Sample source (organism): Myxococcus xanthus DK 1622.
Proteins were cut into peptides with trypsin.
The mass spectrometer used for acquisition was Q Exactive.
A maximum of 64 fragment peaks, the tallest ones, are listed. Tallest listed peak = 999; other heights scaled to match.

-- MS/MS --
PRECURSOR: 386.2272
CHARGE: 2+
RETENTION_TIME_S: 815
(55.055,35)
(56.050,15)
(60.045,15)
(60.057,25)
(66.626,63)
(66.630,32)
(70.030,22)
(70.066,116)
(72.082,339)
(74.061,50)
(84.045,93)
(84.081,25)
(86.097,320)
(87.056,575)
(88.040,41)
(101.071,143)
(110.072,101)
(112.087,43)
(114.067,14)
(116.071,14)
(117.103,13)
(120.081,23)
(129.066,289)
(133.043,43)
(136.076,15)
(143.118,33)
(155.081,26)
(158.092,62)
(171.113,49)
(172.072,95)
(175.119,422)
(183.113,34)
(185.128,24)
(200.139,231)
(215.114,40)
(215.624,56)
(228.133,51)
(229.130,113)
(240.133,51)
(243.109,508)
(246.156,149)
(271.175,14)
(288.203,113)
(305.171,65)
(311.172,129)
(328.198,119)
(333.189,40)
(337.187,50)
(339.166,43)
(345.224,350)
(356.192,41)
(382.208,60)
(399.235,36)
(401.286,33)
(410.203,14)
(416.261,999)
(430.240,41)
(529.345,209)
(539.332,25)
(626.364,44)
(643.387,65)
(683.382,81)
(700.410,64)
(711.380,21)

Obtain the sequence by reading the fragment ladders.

Precursor m/z 386.2272 at 2+ works out to 770.440 Da neutral mass.

From a start of water plus a proton (19.018), the y ions read from the C-terminal end:
y1 175.119: +156.101 = R
y2 246.156: +71.037 = A
y3 345.224: +99.068 = V
y4 416.261: +71.037 = A
y5 529.345: +113.084 = L/I
y6 643.387: +114.042 = N
y7 700.410: +57.023 = G
End of the y ladder to MH+: 71.04 = A

b ladder, read from the N-terminal end, beginning with a proton (1.007):
b? 129.066: +128.059 = a gap that may be Q, or A + G (this step gives no order)
b? 243.109: +114.043 = N
b? 356.192: +113.083 = L/I

The spectrum matches AGNIAVAR, whose calculated mass is 770.440 Da. Note that the steps do not separate L from I.

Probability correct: 0.99
Marked peaks: {"imm V": 72.082, "imm L/I": 86.097, "imm N": 87.056, "a2": 101.071, "imm R-NH3": 112.087, "b2": 129.066, "internal AV-CO": 143.118, "y1-NH3": 158.092, "internal AV": 171.113, "internal GN": 172.072, "y1": 175.119, "internal IA": 185.128, "internal NI-CO": 200.139, "a3": 215.114, "internal NI": 228.133, "y2-NH3": 229.130, "b3": 243.109, "y2": 246.156, "y3-NH3": 328.198, "b4-NH3": 339.166, "y3": 345.224, "b4": 356.192, "y4-NH3": 399.235, "b5-NH3": 410.203, "y4": 416.261, "y5": 529.345, "y6-NH3": 626.364, "y6": 643.387, "y7-NH3": 683.382, "y7": 700.410}